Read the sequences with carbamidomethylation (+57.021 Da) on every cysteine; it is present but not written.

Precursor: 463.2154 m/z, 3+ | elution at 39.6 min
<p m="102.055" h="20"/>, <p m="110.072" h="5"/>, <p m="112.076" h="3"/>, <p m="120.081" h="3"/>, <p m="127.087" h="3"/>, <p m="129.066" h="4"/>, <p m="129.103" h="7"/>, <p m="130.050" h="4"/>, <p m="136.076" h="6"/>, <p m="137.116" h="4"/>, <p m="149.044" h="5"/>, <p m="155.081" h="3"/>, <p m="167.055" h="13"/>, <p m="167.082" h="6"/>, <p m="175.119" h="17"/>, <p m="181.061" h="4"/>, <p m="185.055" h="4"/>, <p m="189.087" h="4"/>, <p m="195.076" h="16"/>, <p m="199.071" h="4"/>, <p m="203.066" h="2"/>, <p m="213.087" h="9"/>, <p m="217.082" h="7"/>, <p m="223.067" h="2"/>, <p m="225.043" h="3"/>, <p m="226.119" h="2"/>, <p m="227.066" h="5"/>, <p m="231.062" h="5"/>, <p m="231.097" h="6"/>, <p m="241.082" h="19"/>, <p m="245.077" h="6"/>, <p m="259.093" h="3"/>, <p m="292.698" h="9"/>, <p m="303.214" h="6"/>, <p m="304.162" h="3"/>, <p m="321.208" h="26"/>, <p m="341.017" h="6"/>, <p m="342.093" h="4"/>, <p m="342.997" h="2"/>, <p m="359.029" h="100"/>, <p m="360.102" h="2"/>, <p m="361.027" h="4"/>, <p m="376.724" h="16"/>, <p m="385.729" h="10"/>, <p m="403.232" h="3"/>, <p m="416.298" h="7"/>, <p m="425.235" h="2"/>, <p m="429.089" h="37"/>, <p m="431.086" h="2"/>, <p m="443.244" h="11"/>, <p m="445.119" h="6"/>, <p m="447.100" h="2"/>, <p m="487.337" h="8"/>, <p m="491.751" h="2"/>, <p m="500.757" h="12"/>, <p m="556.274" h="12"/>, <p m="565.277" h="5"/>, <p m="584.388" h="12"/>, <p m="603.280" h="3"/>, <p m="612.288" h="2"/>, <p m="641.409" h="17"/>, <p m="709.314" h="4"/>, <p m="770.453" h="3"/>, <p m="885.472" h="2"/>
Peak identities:
y(1) +R	175.119
y(2) +K	303.214
y(3) +L	416.298
y(4) +A	487.337
y(5) +P	584.388
y(5)(2+)	292.698
y(6) +G	641.409
y(6)(2+)	321.208
y(7) +E	770.453
y(7)(2+)	385.729
y(8) +D	885.472
y(8)(2+)	443.244
y(9)(2+) +D	500.757
y(10)(2+) +E	565.277
b(2) +EE	259.093
y(7)-H2O(2+)	376.724
y(9)-H2O(2+)	491.751
y(10)-H2O(2+)	556.274
b(2)-H2O	241.082
a(1)	102.055
a(2)	231.097
int(GP-CO)	127.087
int(GP)	155.081
int(DD-CO)	203.066
int(ED-CO)	217.082
int(GPA)	226.119
int(ED-H2O)	227.066
int(DD)	231.062
int(ED)	245.077
int(EDD-H2O)	342.093
int(EDD)	360.102
Peptide matches:
1) EEEDDEGPALKR (confidence 99%)
Elemental formula: C56H90N16O25 | Theoretical neutral mass: 1386.6263 Da | Cleavages seen: 10 of 11 | From protein: Parathymosin (PTMS, P20962) | Residues: 70-81 | Species: Homo sapiens | Observed mass: 1386.624 Da

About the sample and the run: The sample derives from Homo sapiens. Conditions of this sample: material: prostate tissue, formalin-fixed paraffin-embedded; method: Super-SILAC spike-in standard, SAX fractionation, Q Exactive; extract: whole cell protein extract, FASP digest. Precursor fragmentation: HCD.